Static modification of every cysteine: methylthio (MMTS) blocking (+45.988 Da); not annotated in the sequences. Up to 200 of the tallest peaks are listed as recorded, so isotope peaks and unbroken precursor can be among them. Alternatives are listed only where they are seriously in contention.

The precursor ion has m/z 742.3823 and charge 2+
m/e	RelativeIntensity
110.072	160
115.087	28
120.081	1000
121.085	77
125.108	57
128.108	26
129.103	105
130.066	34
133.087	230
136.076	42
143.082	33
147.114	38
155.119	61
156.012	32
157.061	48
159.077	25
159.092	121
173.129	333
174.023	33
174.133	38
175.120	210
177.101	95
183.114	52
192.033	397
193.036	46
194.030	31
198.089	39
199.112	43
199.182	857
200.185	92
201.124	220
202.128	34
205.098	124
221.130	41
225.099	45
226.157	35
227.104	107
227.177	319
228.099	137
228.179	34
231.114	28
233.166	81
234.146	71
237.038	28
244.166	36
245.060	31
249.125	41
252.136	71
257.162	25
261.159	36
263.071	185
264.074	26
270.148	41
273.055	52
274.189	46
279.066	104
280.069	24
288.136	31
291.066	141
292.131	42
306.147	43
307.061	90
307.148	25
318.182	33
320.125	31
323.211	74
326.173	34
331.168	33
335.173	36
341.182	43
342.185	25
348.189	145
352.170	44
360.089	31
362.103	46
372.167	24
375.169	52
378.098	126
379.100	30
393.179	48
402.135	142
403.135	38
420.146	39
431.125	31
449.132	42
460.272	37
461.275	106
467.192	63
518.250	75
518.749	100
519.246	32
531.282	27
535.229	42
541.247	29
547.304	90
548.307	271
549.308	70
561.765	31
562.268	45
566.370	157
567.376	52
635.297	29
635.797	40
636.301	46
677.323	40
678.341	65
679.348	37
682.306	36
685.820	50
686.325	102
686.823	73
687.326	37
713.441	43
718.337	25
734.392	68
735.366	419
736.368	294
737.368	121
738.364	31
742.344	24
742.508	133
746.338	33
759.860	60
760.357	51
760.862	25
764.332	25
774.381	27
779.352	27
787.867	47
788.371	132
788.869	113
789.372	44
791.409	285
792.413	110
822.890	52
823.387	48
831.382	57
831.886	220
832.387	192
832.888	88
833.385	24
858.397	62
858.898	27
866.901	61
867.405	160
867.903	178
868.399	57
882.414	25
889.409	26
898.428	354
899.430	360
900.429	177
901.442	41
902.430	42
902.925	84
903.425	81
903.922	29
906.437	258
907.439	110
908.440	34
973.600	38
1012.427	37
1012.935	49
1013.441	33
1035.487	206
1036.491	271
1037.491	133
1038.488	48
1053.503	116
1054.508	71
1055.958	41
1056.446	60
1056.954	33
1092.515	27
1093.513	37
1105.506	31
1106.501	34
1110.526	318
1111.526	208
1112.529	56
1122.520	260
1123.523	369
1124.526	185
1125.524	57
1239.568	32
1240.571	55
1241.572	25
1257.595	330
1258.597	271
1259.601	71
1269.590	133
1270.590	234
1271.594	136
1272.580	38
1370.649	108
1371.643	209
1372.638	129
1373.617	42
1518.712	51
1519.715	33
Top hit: LIFGFDGWSLNSK (confidence 99%)
Theoretical neutral mass: 1482.7507 Da; Precursor mass error: -0.4 ppm; Matched intensity: 32%; Backbone bonds with an ion: 11 of 12; Protein: Presequence protease, mitochondrial (CYM1, P32898); Organism: Saccharomyces cerevisiae; Observed mass: 1482.750 Da; Residues whose order the peaks leave open: none
Explained peaks:
m/z 120.08: immonium F
m/z 121.09: immonium F isotope
m/z 129.10: y(1)-H2O+
m/z 147.11: y(1)+
m/z 159.09: immonium W
m/z 199.18: a(2)+
m/z 200.19: a(2)+ isotope
m/z 227.18: b(2)+
m/z 228.18: b(2)+ isotope
m/z 234.15: y(2)+
m/z 318.18: int. IFG
m/z 320.13: int. GFD
m/z 348.19: y(3)+
m/z 352.17: int. FGF
m/z 461.28: y(4)+
m/z 467.19: int. FGFD
m/z 518.25: y(9)-H2O++
m/z 531.28: y(5)-NH3+
m/z 548.31: y(5)+
m/z 549.31: y(5)+ isotope
m/z 734.39: y(6)+
m/z 774.38: y(7)-NH3+
m/z 791.41: y(7)+
m/z 792.41: y(7)+ isotope
m/z 889.41: y(8)-NH3+
m/z 906.44: y(8)+
m/z 907.44: y(8)+ isotope
m/z 908.44: y(8)+ 2nd isotope
m/z 1035.49: y(9)-H2O+
m/z 1053.50: y(9)+
m/z 1054.51: y(9)+ isotope
m/z 1092.52: y(10)-H2O+
m/z 1110.53: y(10)+
m/z 1111.53: y(10)+ isotope
m/z 1112.53: y(10)+ 2nd isotope
m/z 1240.57: y(11)-NH3+
m/z 1241.57: y(11)-NH3+ isotope
m/z 1257.60: y(11)+
m/z 1258.60: y(11)+ isotope
m/z 1259.60: y(11)+ 2nd isotope

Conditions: The sample was prepared from Saccharomyces cerevisiae. Conditions of this sample: material: mitochondria; method: Orbitrap Exploris 480, DDA positive mode. Digested with trypsin.